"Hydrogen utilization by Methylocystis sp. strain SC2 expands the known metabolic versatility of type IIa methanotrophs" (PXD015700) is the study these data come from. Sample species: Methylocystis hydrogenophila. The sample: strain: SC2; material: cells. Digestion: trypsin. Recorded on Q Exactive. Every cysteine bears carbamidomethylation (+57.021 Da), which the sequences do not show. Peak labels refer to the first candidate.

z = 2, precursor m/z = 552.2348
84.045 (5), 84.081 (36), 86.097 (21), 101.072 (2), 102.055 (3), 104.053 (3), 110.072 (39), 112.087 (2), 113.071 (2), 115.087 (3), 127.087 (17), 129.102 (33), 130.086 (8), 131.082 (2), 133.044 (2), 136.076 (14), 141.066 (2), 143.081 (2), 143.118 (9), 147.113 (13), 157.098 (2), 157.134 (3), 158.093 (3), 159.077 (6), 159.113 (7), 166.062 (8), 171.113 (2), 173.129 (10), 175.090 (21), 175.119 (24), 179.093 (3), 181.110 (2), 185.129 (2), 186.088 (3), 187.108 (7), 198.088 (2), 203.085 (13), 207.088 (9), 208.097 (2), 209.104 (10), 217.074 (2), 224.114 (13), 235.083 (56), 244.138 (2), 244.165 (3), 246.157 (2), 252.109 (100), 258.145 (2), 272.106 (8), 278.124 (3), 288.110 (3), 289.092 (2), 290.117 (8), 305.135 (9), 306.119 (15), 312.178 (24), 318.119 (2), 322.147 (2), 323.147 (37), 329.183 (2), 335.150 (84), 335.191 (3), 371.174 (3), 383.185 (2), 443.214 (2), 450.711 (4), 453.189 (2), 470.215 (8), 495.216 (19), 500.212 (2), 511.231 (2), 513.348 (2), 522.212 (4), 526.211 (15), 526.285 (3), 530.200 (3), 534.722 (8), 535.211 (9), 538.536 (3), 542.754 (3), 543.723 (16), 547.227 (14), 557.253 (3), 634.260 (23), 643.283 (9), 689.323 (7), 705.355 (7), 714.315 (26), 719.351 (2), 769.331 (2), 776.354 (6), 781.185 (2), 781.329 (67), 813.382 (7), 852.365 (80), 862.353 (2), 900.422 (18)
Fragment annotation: y1 +R at 175.119 | y2 +C at 335.150 | y4 +PN(deam) at 547.227 | y5 +S at 634.260 | y6 +F at 781.329 | y7 +A at 852.365 | y8^2 +H at 495.216 | b2 +NH at 252.109 | b3 +A at 323.147 | b4 +F at 470.215 | b5 +S at 557.253 | b7 +PN(deam) at 769.331 | y1-NH3 at 158.093 | y2-NH3 at 318.119 | y4-NH3 at 530.200 | b2-NH3 at 235.083 | b3-H2O at 305.135 | b3-NH3 at 306.119 | b4-NH3 at 453.189 | a2 at 224.114 | parent-NH3^2 at 543.723 | internal-HA-CO at 181.110 | internal-HA at 209.104 | imm. H at 110.072 | imm. R-NH3 at 112.087 | imm. C(cam) at 133.044
Match: NHAFSPN(deam)CR (prob. 0.99)
Chemical formula: C45H66N16O15S | Theoretical neutral mass: 1102.4614 Da | Share of listed intensity explained: 56% | Cleavages seen: 7 of 8 | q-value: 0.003 | Observed mass: 1102.455 Da | Order not shown by the fragments: P6-N7